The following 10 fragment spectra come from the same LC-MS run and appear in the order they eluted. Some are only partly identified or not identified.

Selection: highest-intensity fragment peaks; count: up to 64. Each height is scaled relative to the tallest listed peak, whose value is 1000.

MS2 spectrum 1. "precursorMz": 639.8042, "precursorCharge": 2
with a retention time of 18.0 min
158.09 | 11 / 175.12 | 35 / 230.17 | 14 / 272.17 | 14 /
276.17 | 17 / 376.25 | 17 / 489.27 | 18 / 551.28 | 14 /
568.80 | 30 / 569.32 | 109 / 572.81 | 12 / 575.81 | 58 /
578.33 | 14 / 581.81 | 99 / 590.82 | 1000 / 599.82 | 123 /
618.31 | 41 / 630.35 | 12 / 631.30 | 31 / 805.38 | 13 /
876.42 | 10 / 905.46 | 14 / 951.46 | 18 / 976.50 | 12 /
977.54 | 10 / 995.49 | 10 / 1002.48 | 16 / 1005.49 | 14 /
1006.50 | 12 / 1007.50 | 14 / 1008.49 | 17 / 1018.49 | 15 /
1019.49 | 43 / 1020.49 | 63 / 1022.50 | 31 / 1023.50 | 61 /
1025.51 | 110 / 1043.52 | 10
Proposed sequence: (+304.21)-AQGS(+79.97)TSSTR (prob. 0.90)
Modified residues: a TMTpro tag on the N-terminus and phosphorylation on S4
Chemical formula: C41[13C]7H85N14[15N]2O22P
Theoretical neutral mass: 1277.5937 Da
Precursor mass error: +0.1 ppm
Bonds covered: 4 of 8
Taxon: Homo sapiens
Residues the ladder does not order: Q2-S4, T5-S7
Identified fragments:
| m/z | ion |
|---|---|
| 158.09 | y1-NH3+ |
| 175.12 | y1+ |
| 276.17 | y2+ |
| 376.25 | b1+ |
| 551.28 | y5+ |
| 590.82 | parent-H3PO4++ |
| 630.35 | b4-H3PO4+ |
| 631.30 | parent-NH3++ |
| 805.38 | y8-H3PO4+ |
| 905.46 | b7-H3PO4+ |
| 1006.50 | b8-H3PO4+ |

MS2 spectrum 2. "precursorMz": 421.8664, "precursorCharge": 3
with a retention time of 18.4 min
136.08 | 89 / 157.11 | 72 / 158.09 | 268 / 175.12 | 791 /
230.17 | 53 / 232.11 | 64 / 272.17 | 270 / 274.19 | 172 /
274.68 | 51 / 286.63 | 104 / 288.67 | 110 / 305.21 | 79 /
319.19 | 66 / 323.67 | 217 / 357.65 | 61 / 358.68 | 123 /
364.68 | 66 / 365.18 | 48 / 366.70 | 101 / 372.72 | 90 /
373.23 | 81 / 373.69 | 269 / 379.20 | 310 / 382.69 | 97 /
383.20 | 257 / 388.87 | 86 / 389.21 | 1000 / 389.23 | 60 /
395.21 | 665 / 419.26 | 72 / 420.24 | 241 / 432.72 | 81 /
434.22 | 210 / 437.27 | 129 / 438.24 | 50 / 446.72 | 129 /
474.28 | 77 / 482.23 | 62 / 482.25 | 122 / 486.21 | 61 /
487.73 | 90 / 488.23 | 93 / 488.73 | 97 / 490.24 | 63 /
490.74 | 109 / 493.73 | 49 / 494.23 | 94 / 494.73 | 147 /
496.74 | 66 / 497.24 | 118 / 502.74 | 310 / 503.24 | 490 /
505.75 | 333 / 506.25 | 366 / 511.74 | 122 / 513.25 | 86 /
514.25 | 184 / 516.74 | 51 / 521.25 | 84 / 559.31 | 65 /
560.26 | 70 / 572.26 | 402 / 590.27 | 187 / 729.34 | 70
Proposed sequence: (+304.21)-DRS(+79.97)SC(+57.02)VR (prob. 0.75); or (+304.21)-DRSS(+79.97)C(+57.02)VR (prob. 0.25)
Taxon: Homo sapiens
Identified fragments for the leading candidate:
| m/z | ion |
|---|---|
| 157.11 | y1-H2O+ |
| 158.09 | y1-NH3+ |
| 175.12 | y1+ |
| 274.19 | y2+ |
| 288.67 | b2++ |
| 305.21 | intact tag |
| 366.70 | b4-H3PO4++ |
| 373.69 | y6-H3PO4++ |
| 389.21 | parent-H3PO4+++ |
| 420.24 | b1+ |
| 434.22 | y3+ |
| 446.72 | b5-H3PO4++ |
| 503.24 | y4-H2O+ |
| 521.25 | y4+ |
| 559.31 | b2-NH3+ |
| 590.27 | y5-H3PO4+ |

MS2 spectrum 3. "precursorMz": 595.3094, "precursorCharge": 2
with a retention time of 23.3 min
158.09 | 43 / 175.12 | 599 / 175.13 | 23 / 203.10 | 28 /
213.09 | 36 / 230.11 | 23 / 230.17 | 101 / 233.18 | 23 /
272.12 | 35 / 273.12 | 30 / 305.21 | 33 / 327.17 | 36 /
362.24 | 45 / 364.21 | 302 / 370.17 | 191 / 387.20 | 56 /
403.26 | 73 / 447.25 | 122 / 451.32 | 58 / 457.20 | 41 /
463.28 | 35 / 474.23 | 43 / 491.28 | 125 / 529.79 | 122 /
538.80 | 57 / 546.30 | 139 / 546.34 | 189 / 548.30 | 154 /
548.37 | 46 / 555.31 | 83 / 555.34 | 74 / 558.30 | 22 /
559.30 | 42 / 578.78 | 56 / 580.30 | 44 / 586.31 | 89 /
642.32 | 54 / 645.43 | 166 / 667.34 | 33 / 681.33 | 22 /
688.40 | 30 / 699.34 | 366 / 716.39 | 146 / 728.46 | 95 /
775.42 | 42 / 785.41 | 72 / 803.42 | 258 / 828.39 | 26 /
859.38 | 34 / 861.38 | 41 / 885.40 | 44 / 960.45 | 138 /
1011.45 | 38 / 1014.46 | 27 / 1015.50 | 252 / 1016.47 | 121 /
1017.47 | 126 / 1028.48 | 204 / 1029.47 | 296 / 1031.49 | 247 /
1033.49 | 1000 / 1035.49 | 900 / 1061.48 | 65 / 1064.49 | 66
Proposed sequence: (+304.21)-GEGPASPDR (prob. 0.99)
Modified residues: a TMTpro tag on the N-terminus
Chemical formula: C43[13C]7H81N13[15N]2O18
Theoretical neutral mass: 1188.6060 Da
Precursor mass error: -1.4 ppm
Bonds covered: 6 of 8
Taxon: Homo sapiens
Residues the ladder does not order: P4-A5, P7-D8
Identified fragments:
| m/z | ion |
|---|---|
| 158.09 | y1-NH3+ |
| 175.12 | y1+ |
| 273.12 | y2-NH3+ |
| 305.21 | intact tag |
| 362.24 | b1+ |
| 370.17 | y3-NH3+ |
| 387.20 | y3+ |
| 457.20 | y4-NH3+ |
| 463.28 | a2+ |
| 474.23 | y4+ |
| 491.28 | b2+ |
| 548.30 | b3+ |
| 586.31 | parent-H2O++ |
| 642.32 | y6+ |
| 681.33 | y7-H2O+ |
| 688.40 | a5+ |
| 699.34 | y7+ |
| 716.39 | b5+ |
| 775.42 | a6+ |
| 785.41 | b6-H2O+ |
| 803.42 | b6+ |
| 828.39 | y8+ |
| 1015.50 | b8+ |

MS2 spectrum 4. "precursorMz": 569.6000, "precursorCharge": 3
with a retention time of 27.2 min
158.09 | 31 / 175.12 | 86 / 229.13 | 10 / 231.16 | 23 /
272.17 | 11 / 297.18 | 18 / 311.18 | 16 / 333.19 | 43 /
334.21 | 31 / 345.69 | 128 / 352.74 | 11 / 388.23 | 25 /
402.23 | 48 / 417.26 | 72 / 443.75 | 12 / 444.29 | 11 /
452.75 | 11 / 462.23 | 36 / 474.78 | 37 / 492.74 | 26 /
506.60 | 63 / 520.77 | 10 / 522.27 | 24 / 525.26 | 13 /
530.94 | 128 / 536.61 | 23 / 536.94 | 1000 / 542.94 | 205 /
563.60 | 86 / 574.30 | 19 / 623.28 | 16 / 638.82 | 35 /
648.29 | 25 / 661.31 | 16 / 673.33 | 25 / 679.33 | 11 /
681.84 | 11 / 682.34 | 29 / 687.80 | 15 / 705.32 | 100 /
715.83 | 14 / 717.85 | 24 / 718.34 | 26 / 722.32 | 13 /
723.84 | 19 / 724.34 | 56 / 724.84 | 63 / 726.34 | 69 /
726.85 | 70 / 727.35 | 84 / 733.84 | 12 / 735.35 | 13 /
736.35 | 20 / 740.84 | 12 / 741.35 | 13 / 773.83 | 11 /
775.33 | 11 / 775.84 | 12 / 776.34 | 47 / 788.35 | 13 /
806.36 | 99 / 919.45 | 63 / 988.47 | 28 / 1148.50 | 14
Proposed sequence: (+304.21)-RC(+57.02)S(+79.97)LTGGEESAR (prob. 0.99)
Modified residues: a TMTpro tag on the N-terminus, carbamidomethylation on C2 and phosphorylation on S3
Chemical formula: C58[13C]7H113N20[15N]2O27PS
Theoretical neutral mass: 1705.7779 Da
Precursor mass error: +0.1 ppm
Bonds covered: 9 of 11
Taxon: Homo sapiens
Residues the ladder does not order: G7-E8, S10-A11
Identified fragments:
| m/z | ion |
|---|---|
| 158.09 | y1-NH3+ |
| 175.12 | y1+ |
| 229.13 | y2-NH3+ |
| 231.16 | b1++ |
| 311.18 | b2++ |
| 333.19 | y3+ |
| 345.69 | b3-H3PO4++ |
| 402.23 | b4-H3PO4++ |
| 452.75 | b5-H3PO4++ |
| 462.23 | y4+ |
| 492.74 | b5-H2O++ |
| 536.94 | parent-H3PO4+++ |
| 563.60 | parent-H2O+++ |
| 574.30 | b8-H3PO4++ |
| 623.28 | b8++ |
| 638.82 | b9-H3PO4++ |
| 648.29 | y6+ |
| 682.34 | b10-H3PO4++ |
| 687.80 | b9++ |
| 705.32 | y7+ |
| 717.85 | b11-H3PO4++ |
| 722.32 | b10-H2O++ |
| 806.36 | y8+ |
| 919.45 | y9+ |
| 988.47 | y10-H3PO4+ |
| 1148.50 | y11-H3PO4+ |

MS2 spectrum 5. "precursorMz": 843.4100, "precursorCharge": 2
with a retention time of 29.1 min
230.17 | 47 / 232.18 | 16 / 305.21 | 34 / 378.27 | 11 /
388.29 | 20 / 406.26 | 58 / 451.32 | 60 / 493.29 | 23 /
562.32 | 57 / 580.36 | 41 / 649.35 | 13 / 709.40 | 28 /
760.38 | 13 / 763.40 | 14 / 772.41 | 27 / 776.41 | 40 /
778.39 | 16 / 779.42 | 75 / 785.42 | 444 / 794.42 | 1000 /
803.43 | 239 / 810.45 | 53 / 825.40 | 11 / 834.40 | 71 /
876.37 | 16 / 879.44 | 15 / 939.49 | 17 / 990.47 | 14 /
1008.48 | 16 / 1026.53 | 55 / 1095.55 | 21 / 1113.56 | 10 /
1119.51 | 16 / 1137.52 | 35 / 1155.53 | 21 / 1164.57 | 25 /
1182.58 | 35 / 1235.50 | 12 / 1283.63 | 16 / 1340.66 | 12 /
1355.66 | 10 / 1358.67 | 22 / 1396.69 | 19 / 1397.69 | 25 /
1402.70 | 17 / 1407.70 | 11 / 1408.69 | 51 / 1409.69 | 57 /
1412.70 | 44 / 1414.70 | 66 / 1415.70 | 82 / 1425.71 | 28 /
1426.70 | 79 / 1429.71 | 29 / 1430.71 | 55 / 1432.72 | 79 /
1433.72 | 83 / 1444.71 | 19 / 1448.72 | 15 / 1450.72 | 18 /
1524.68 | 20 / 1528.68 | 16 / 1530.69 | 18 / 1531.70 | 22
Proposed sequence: (+304.21)-TSS(+79.97)SETEEK(+304.21) (prob. 0.85); or (+304.21)-TS(+79.97)SSETEEK(+304.21) (prob. 0.15)
Modified residues: a TMTpro tag on the N-terminus, phosphorylation on S3 and a TMTpro tag on K9
Chemical formula: C54[13C]14H115N12[15N]4O30P
Theoretical neutral mass: 1684.8054 Da
Precursor mass error: +0.0 ppm
Bonds covered: 8 of 8
Taxon: Homo sapiens
Residues the ladder does not order: none
Identified fragments for the leading candidate:
| m/z | ion |
|---|---|
| 305.21 | intact tag |
| 378.27 | a1+ |
| 406.26 | b1+ |
| 451.32 | y1+ |
| 493.29 | b2+ |
| 562.32 | b3-H3PO4+ |
| 580.36 | y2+ |
| 649.35 | b4-H3PO4+ |
| 709.40 | y3+ |
| 778.39 | b5-H3PO4+ |
| 794.42 | parent-H3PO4++ |
| 810.45 | y4+ |
| 834.40 | parent-H2O++ |
| 876.37 | b5+ |
| 879.44 | b6-H3PO4+ |
| 939.49 | y5+ |
| 1008.48 | b7-H3PO4+ |
| 1026.53 | y6+ |
| 1095.55 | y7-H3PO4+ |
| 1137.52 | b8-H3PO4+ |
| 1182.58 | y8-H3PO4+ |
| 1235.50 | b8+ |

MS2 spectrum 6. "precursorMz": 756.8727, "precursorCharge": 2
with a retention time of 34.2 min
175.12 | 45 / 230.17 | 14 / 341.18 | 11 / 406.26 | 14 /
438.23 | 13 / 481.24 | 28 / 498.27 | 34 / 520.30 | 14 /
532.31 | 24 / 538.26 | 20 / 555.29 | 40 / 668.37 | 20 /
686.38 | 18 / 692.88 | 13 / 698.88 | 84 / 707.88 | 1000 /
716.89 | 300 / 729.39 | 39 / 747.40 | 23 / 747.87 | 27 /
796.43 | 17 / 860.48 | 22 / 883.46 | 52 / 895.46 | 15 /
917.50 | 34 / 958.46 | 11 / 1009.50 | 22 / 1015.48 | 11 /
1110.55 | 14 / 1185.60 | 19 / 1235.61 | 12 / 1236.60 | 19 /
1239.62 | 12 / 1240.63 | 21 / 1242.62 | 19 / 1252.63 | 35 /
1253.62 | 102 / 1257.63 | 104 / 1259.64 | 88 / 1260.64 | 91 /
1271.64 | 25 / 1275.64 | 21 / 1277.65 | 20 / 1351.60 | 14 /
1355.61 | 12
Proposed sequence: (+304.21)-TGS(+79.97)SGALGPPER (prob. 0.98)
Modified residues: a TMTpro tag on the N-terminus and phosphorylation on S3
Chemical formula: C54[13C]7H103N16[15N]2O24P
Theoretical neutral mass: 1511.7306 Da
Precursor mass error: +0.2 ppm
Bonds covered: 7 of 11
Taxon: Homo sapiens
Residues the ladder does not order: G2-S3, G5-A6, P9-E11
Identified fragments:
| m/z | ion |
|---|---|
| 175.12 | y1+ |
| 406.26 | b1+ |
| 481.24 | y4-NH3+ |
| 498.27 | y4+ |
| 532.31 | b3-H3PO4+ |
| 538.26 | y5-NH3+ |
| 555.29 | y5+ |
| 668.37 | y6+ |
| 707.88 | parent-H3PO4++ |
| 747.40 | b6-H3PO4+ |
| 747.87 | parent-H2O++ |
| 796.43 | y8+ |
| 860.48 | b7-H3PO4+ |
| 883.46 | y9+ |
| 917.50 | b8-H3PO4+ |
| 958.46 | b7+ |
| 1009.50 | y11-H3PO4+ |
| 1015.48 | b8+ |

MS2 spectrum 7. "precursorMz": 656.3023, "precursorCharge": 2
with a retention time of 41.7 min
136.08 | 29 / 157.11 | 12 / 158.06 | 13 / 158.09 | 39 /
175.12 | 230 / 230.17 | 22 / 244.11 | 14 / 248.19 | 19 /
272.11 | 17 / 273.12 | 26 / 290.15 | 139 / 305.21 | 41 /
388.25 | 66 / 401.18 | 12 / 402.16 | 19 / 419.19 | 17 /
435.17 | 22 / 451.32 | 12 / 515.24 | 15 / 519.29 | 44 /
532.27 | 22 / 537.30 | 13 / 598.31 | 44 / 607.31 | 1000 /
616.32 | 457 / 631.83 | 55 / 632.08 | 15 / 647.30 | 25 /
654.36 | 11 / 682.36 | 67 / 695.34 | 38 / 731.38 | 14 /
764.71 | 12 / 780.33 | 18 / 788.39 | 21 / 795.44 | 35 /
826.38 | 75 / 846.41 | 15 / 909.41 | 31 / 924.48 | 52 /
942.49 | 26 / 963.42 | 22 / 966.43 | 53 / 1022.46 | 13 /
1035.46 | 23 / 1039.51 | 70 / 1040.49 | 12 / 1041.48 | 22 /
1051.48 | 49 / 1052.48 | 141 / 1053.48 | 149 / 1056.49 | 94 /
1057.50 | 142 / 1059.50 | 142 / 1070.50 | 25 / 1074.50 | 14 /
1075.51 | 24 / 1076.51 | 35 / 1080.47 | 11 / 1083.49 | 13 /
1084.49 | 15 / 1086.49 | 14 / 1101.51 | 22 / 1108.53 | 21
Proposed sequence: (+304.21)-T(+79.97)MYLEDR (prob. 0.99)
Modified residues: a TMTpro tag on the N-terminus and phosphorylation on T1
Chemical formula: C47[13C]7H88N11[15N]2O20PS
Theoretical neutral mass: 1310.5902 Da
Precursor mass error: -0.2 ppm
Bonds covered: 6 of 6
Residues the ladder does not order: none
Identified fragments:
| m/z | ion |
|---|---|
| 136.08 | Y immonium |
| 157.11 | y1-H2O+ |
| 158.09 | y1-NH3+ |
| 175.12 | y1+ |
| 273.12 | y2-NH3+ |
| 290.15 | y2+ |
| 305.21 | intact tag |
| 401.18 | y3-H2O+ |
| 402.16 | y3-NH3+ |
| 419.19 | y3+ |
| 515.24 | y4-NH3+ |
| 519.29 | b2-H3PO4+ |
| 532.27 | y4+ |
| 607.31 | parent-H3PO4++ |
| 647.30 | parent-H2O++ |
| 682.36 | b3-H3PO4+ |
| 695.34 | y5+ |
| 780.33 | b3+ |
| 795.44 | b4-H3PO4+ |
| 826.38 | y6+ |
| 924.48 | b5-H3PO4+ |
| 1022.46 | b5+ |
| 1039.51 | b6-H3PO4+ |

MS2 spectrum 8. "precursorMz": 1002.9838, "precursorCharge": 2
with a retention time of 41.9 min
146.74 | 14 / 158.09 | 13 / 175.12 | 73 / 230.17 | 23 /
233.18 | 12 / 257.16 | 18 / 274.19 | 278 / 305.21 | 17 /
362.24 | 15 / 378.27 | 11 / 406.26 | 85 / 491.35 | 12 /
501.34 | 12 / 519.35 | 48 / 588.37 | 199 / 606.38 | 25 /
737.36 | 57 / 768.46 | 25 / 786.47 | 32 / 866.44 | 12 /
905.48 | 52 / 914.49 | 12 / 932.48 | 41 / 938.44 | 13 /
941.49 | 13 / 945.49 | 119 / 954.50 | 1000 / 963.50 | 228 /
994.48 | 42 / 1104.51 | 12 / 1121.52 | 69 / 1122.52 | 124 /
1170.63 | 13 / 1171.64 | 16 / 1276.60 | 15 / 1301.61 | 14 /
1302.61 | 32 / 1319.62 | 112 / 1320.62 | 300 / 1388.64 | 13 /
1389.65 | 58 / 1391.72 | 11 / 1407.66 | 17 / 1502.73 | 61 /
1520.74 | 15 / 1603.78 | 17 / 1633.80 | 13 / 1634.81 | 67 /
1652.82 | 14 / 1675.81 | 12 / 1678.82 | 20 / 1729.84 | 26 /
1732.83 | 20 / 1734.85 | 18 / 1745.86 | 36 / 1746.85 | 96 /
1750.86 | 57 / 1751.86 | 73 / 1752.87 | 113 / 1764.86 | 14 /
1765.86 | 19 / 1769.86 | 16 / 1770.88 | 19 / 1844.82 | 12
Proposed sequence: (+304.21)-TLS(+79.97)PTPSAEGYQDVR (prob. 0.98)
Modified residues: a TMTpro tag on the N-terminus and phosphorylation on S3
Chemical formula: C77[13C]7H135N20[15N]2O32P
Theoretical neutral mass: 2003.9526 Da
Precursor mass error: +0.2 ppm
Bonds covered: 7 of 14
Taxon: Homo sapiens
Residues the ladder does not order: P4-T5, P6-E9, G10-D13
Identified fragments:
| m/z | ion |
|---|---|
| 158.09 | y1-NH3+ |
| 175.12 | y1+ |
| 257.16 | y2-NH3+ |
| 274.19 | y2+ |
| 305.21 | intact tag |
| 378.27 | a1+ |
| 406.26 | b1+ |
| 491.35 | a2+ |
| 501.34 | b2-H2O+ |
| 519.35 | b2+ |
| 588.37 | b3-H3PO4+ |
| 737.36 | y6+ |
| 786.47 | b5-H3PO4+ |
| 866.44 | b5-H2O+ |
| 994.48 | parent-NH3++ |
| 1121.52 | y10+ |
| 1170.63 | b9-H3PO4+ |
| 1171.64 | b9-H3PO4+ M+1 |
| 1301.61 | y12-H2O+ |
| 1319.62 | y12+ |
| 1388.64 | y13-H3PO4+ |
| 1633.80 | b13-H3PO4+ |

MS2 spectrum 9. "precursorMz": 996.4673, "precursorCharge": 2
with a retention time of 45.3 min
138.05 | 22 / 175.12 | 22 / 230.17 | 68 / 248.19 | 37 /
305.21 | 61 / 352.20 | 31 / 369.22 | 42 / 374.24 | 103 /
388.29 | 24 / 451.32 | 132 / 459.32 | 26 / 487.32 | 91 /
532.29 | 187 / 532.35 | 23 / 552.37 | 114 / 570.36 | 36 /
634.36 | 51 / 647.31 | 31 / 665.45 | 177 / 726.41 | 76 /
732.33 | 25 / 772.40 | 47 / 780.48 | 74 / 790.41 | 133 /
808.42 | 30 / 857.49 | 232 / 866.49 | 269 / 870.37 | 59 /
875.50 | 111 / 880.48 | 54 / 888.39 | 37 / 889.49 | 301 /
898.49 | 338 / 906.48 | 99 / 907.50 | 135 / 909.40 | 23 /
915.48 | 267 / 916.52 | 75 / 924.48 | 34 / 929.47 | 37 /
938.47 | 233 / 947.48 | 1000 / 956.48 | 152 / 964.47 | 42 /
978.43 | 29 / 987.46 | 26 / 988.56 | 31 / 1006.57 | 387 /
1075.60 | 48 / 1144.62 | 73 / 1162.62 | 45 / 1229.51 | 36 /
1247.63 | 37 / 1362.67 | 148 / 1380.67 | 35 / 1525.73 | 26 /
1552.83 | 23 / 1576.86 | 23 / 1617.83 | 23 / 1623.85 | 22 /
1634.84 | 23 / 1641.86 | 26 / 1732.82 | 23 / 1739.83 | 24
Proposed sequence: (+304.21)-S(+79.97)LM(+15.99)SS(+79.97)PEDLTK(+304.21) (prob. 0.95)
Modified residues: a TMTpro tag on the N-terminus, phosphorylation on S1, oxidation on M3, phosphorylation on S5 and a TMTpro tag on K11
Chemical formula: C66[13C]14H138N14[15N]4O33P2S
Theoretical neutral mass: 1990.9221 Da
Precursor mass error: -1.0 ppm
Bonds covered: 6 of 10
Taxon: Homo sapiens
Residues the ladder does not order: S1-M3, S4-S5, P6-E7
Identified fragments:
| m/z | ion |
|---|---|
| 305.21 | intact tag |
| 451.32 | y1+ |
| 487.32 | b2-H3PO4+ |
| 552.37 | y2+ |
| 634.36 | b3-H3PO4+ |
| 665.45 | y3+ |
| 732.33 | b3+ |
| 780.48 | y4+ |
| 888.39 | b5-H3PO4+ |
| 947.48 | parent-H3PO4++ |
| 964.47 | parent-CH4SO++ |
| 987.46 | parent-H2O++ |
| 988.56 | y6-H2O+ |
| 1006.57 | y6+ |
| 1075.60 | y7-H3PO4+ |
| 1162.62 | y8-H3PO4+ |
| 1229.51 | b8-H3PO4+ |

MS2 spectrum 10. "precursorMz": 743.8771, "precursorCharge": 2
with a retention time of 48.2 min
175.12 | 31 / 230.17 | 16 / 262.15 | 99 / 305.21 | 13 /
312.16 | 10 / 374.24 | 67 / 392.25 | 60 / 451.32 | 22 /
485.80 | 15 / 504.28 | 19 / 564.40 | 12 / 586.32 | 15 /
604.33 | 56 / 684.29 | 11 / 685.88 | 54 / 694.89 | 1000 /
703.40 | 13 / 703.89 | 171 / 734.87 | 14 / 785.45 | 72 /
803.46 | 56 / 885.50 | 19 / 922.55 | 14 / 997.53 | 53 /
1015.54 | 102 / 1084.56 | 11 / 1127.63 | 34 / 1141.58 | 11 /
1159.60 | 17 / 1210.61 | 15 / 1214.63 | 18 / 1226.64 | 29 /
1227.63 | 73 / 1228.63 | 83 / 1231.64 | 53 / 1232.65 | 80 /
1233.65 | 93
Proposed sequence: (+304.21)-SPDVLS(+79.97)LESR (prob. 0.70); or (+304.21)-S(+79.97)PDVLSLESR (prob. 0.30)
Taxon: Homo sapiens
Identified fragments for the leading candidate:
| m/z | ion |
|---|---|
| 175.12 | y1+ |
| 262.15 | y2+ |
| 305.21 | intact tag |
| 312.16 | int PDV |
| 392.25 | b1+ |
| 504.28 | y4+ |
| 586.32 | b3-H2O+ |
| 604.33 | b3+ |
| 694.89 | parent-H3PO4++ |
| 703.40 | b4+ |
| 734.87 | parent-H2O++ |
| 785.45 | y7-H3PO4+ |
| 885.50 | b6-H3PO4+ |
| 997.53 | y9-H3PO4+ |
| 1127.63 | b8-H3PO4+ |

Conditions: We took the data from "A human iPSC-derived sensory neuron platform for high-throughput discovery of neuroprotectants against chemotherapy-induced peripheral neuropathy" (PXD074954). Source organism: Homo sapiens. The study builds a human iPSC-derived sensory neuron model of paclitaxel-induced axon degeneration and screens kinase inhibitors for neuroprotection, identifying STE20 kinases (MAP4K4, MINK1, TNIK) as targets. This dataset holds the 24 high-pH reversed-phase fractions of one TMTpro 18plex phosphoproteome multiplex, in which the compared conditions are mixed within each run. The proteins were cleaved with trypsin. Tandem mass spectra were obtained on Orbitrap Ascend by means of HCD fragmentation.